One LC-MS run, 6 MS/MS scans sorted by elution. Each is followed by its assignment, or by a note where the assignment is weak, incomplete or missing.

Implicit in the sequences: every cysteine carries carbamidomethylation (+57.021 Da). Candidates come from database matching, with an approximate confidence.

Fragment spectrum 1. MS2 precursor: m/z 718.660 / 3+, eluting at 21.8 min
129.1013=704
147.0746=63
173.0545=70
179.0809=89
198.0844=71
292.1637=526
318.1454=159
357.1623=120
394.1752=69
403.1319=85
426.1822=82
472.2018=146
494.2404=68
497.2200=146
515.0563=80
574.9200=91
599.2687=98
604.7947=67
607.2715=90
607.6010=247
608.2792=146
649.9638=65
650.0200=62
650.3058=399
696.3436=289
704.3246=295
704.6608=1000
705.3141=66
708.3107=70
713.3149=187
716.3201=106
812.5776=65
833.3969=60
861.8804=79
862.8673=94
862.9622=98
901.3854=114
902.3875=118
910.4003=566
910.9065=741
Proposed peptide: [+43.0058]-YKPVCNQVECHPYFNR
P(correct): 0.25
Alternative assignments: YK[+43.0058]PVCNQVECHPYFNR, probability 0.10; none of these, probability 0.65
The peaks do not settle the modification site.
Peak assignments under the best match: 910.9065 y14^2 isotope, 910.4003 y14^2, 696.3436 y5, 318.1454 b2-NH3, 497.2200 y7^2, 574.9200 y13^3, 607.2715 y14^3, 179.0809 a1, 861.8804 y13^2, 649.9638 y15^3, 833.3969 y6

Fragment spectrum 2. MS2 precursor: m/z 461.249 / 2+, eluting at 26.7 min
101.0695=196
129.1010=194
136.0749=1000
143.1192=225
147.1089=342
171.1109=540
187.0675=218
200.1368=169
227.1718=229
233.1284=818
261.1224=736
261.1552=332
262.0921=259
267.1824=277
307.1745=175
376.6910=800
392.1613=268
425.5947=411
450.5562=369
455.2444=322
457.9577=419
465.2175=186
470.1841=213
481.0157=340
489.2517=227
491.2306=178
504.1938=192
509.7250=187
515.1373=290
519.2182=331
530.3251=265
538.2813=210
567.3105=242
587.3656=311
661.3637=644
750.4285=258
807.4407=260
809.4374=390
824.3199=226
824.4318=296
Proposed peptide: PYMVGINK
P(correct): 0.90
Alternative assignments: nothing close
PTMs: none | Calculated monoisotopic mass: 920.4790 Da | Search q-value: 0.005
Peak assignments: 136.0749 Imm-Y, 233.1284 a2, 261.1224 b2, 661.3637 y6, 261.1552 y2, 824.4318 y7, 392.1613 b3, 530.3251 y5, 129.1010 y1-H2O, 491.2306 b4

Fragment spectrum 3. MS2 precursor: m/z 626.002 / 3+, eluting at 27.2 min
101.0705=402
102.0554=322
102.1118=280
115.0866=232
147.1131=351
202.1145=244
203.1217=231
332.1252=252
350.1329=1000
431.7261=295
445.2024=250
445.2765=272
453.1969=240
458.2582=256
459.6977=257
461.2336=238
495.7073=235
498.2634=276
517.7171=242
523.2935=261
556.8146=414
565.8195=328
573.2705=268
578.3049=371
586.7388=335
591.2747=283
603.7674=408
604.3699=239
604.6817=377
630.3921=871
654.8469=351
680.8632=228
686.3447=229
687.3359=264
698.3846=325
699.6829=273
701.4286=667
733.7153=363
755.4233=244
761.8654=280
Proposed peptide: EGYLQIGANTQAAQK[+43.0058]LK
P(correct): 0.35
Alternative assignments: EGYLQIGANTQAAQKLK[+43.0058], probability 0.05; none of these, probability 0.60
The peaks do not settle the modification site.
Peak assignments under the best match: 350.1329 b3, 630.3921 y5, 701.4286 y6, 101.0705 Imm-Q, 578.3049 y11-NH3^2, 147.1131 y1, 698.3846 y13-H2O^2, 102.0554 a1, 591.2747 b5, 573.2705 b5-H2O, 687.3359 b6-NH3, 332.1252 b3-H2O, 445.2024 b4-H2O, 755.4233 y14-NH3^2, 686.3447 b6-H2O

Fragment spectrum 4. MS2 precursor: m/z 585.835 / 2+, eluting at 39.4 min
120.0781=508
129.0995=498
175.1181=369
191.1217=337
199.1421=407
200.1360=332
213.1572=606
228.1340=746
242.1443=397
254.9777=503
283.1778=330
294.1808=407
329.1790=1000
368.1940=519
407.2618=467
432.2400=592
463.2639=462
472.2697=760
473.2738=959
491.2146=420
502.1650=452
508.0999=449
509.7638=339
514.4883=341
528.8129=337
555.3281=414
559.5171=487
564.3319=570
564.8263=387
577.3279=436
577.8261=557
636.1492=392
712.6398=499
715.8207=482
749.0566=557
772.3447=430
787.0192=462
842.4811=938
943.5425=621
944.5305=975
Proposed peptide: [+43.0058]-ALTGGIAHLFK
P(correct): 0.90
Alternative assignments: nothing close
PTMs: carbamylation on the N-terminus | Calculated monoisotopic mass: 1169.6557 Da | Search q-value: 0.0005
Peak assignments: 329.1790 b3, 842.4811 y8, 472.2697 y9^2, 228.1340 b2, 943.5425 y9, 577.8261 parent-NH3^2 isotope, 368.1940 b4-H2O, 120.0781 Imm-F, 407.2618 y3, 463.2639 y9-H2O^2, 577.3279 parent-NH3^2, 294.1808 y2, 528.8129 y10^2, 200.1360 a2

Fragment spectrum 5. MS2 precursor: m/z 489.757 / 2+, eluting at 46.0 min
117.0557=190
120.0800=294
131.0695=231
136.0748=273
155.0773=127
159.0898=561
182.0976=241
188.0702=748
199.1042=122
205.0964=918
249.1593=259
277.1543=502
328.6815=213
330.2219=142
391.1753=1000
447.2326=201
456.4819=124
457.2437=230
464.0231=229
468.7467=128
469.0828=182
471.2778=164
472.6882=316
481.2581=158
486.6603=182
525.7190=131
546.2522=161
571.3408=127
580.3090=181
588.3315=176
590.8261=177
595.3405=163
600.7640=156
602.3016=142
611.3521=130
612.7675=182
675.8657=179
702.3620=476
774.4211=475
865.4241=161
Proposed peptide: IYPTIWW
P(correct): 0.90
Alternative assignments: nothing close
PTMs: none | Calculated monoisotopic mass: 977.5011 Da | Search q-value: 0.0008
Peak assignments: 391.1753 y2, 205.0964 y1, 159.0898 Imm-W, 277.1543 b2, 702.3620 y5, 774.4211 b6, 136.0748 Imm-Y, 249.1593 a2, 457.2437 b4-H2O, 588.3315 b5, 865.4241 y6

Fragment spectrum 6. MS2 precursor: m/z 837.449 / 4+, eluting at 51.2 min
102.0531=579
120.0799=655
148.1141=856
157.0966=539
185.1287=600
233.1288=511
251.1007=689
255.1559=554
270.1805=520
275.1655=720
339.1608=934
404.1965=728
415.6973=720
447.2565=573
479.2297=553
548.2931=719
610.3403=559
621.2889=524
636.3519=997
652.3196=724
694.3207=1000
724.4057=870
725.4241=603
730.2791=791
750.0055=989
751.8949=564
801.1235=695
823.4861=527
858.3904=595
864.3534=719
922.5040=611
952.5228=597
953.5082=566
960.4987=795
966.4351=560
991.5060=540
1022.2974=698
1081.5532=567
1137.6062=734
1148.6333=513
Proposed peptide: LHLVNFVEPVGLNYSMFIPTLLNQGTTAQK isolated at M+2
P(correct): 0.85
Alternative assignments: none of these, probability 0.15
PTMs: none | Calculated monoisotopic mass: 3343.7639 Da | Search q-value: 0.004
Peak assignments: 636.3519 y12^2, 724.4057 b6, 960.4987 y9, 275.1655 y2, 415.6973 y8-NH3^2, 548.2931 y5, 120.0799 Imm-F, 952.5228 b8, 102.0531 Imm-E, 447.2565 y4, 479.2297 internal SMFI, 823.4861 b7, 270.1805 internal VGL, 1148.6333 b10

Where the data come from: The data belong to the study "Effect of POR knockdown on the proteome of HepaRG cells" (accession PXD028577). Species of origin: Homo sapiens. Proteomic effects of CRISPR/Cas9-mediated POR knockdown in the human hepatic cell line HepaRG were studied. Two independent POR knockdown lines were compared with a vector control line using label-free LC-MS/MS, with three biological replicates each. Recorded for this sample: strain: HepaRG; material: differentiated HepaRG cells; genotype: vector control. Peptides were produced with trypsin as the protease. Data were collected on 6550 iFunnel Q-TOF LC/MS.